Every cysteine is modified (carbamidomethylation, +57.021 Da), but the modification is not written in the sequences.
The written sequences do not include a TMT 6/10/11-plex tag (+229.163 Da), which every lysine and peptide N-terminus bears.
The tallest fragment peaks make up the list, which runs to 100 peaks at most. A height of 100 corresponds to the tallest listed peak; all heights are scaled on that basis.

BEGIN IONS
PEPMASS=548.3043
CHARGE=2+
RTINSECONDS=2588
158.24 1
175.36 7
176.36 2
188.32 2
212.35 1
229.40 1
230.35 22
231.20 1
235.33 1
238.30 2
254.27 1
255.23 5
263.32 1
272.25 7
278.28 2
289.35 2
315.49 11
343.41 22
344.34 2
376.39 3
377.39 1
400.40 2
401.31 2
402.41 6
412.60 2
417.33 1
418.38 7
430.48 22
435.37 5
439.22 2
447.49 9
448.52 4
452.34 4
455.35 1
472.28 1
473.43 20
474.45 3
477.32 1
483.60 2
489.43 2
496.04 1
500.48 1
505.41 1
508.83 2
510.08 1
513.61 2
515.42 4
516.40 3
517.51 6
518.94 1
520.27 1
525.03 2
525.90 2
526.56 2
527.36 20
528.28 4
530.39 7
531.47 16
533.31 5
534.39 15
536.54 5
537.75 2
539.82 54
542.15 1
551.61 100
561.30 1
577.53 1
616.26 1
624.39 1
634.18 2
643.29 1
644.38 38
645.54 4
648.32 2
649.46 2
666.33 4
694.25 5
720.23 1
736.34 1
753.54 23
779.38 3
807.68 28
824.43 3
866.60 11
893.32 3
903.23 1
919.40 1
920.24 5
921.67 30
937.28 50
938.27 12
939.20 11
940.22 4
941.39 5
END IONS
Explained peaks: {"y1 +R": 175.36, "y2 +N": 289.35, "y3 +Y": 452.34, "y4 +V": 551.61, "y6 +SD": 753.54, "b1 +L": 343.41, "b2 +S": 430.48, "b4 +DV": 644.38, "b5 +Y": 807.68, "b6 +N": 921.67, "y2-NH3": 272.25, "y3-NH3": 435.37, "y4-NH3": 534.39, "y5-NH3": 649.46, "b3-H2O": 527.36, "a1": 315.49, "a2": 402.41, "a3": 517.51, "b3-H2O isotope": 528.28, "b4 isotope": 645.54}
Suggested sequence: LSDVYNR
Conf.: firm
Modified residues: only the fixed ones | Chemical formula: C45[13C]4H79N12[15N]O15 | Calculated mass: 1094.5923 Da | Mass error: +1.6 ppm | Matched intensity: 50% | Cleavages seen: 6 of 6 | Species: Homo sapiens

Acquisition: Taxonomy: Homo sapiens. The sample: run type: fraction series; material: hiPSC-derived pancreatic endocrine cells and adult pancreatic islets (mixed in TMT pool); extract: basic pH reversed-phase peptide fraction. The peptides come from proteins digested with trypsin. The peptide ions were fragmented by CID; the mass spectrometer was Orbitrap Fusion. Fragment masses are of low resolution, good to about 0.5 m/z.